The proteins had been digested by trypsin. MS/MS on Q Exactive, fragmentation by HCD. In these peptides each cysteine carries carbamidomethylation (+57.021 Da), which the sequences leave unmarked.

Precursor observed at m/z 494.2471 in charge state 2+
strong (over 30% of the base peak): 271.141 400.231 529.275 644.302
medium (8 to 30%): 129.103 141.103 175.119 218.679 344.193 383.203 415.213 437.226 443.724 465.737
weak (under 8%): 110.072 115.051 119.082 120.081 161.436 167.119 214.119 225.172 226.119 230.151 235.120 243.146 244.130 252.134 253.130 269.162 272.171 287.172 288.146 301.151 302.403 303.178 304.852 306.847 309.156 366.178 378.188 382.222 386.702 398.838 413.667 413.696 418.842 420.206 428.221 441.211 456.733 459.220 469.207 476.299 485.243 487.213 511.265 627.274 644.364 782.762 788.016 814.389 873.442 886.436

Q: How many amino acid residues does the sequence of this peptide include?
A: 7 residues.

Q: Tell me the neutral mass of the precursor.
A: 986.480 Da, which is the difference m/z − 1.00728 multiplied by 2.

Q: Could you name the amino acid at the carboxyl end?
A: Arginine (R)

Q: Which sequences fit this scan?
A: TK[GG]DEPQR
How sure: 99%
Other contenders: none close

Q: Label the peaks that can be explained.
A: 175.119 (y1+), 226.119 (PQ internal), 303.178 (y2+), 344.193 (b2+), 382.222 (y3-H2O+), 383.203 (y3-NH3+), 400.231 (y3+), 441.211 (b3-H2O+), 443.724 (y6++), 459.220 (b3+), 469.207 (K[GG]DE-H2O internal), 485.243 (p-H2O++), 487.213 (K[GG]DE internal), 511.265 (y4-H2O+), 529.275 (y4+), 627.274 (y5-NH3+), 644.302 (y5+), 886.436 (y6+)

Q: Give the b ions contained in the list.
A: b2 and b3.

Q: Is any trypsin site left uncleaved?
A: Missed sites: 0.

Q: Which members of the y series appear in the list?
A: y1, y2, y3, y4, y5 and y6.